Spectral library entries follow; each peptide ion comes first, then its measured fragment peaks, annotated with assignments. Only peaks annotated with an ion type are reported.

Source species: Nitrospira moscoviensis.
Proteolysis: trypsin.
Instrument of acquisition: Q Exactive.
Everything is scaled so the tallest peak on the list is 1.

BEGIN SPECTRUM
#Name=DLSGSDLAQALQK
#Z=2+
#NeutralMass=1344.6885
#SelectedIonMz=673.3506
(973.5158,0.10)[y9] (658.3820,0.21)[y6] (459.2886,0.09)[y4] (442.1922,0.07)[b5-H2O] (388.2528,0.14)[y3]
(316.1491,0.10)[b3] (275.1730,0.09)[y2] (258.1437,0.13)[y2-NH3] (257.1592,0.09)[y2-H2O] (229.1173,0.28)[b2]
(201.1225,1.00)[a2] (147.1122,0.15)[y1] (130.0863,0.13)[y1-NH3] (129.1024,0.21)[y1-H2O] (101.0714,0.14)[immonium Q]
END SPECTRUM
Conf.: 0.99

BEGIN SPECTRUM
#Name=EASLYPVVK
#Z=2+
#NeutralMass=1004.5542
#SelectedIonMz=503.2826
(805.4767,0.07)[y7] (718.4476,0.04)[y6] (605.3621,0.29)[y5] (546.2527,0.01)[b5-H2O] (461.2365,0.02)[internal-SLYP]
(442.3003,0.55)[y4] (383.1907,0.05)[b4-H2O] (364.1858,0.02)[internal-SLY] (360.1901,0.08)[internal-YPV] (345.2485,0.04)[y3]
(303.1820,0.02)[y5++] (296.1954,0.18)[internal-PVV] (288.1169,0.02)[b3] (277.1528,0.02)[internal-LY] (270.1063,0.08)[b3-H2O]
(261.1226,0.07)[internal-YP] (249.1581,0.05)[internal-LY-CO] (246.1799,0.30)[y2] (233.1272,0.03)[internal-YP-CO] (228.1693,0.04)[y2-H2O]
(201.1222,0.08)[internal-SL] (201.0861,0.08)[b2] (197.1276,0.23)[internal-PV] (183.0756,0.20)[b2-H2O] (173.1277,0.28)[internal-SL-CO]
(173.0914,0.32)[a2] (169.1328,0.10)[internal-PV-CO] (159.0764,0.02)[internal-AS] (147.1121,0.26)[y1] (136.0751,0.24)[immonium Y]
(130.0858,0.17)[y1-NH3] (129.1017,0.24)[y1-H2O] (102.0549,0.16)[a1] (86.0966,1.00)[immonium L/I] (84.0810,0.25)[immonium K-NH3]
(84.0446,0.09)[immonium E-H2O] (72.0812,0.38)[immonium V] (70.0656,0.15)[immonium P]
END SPECTRUM
Conf.: 0.99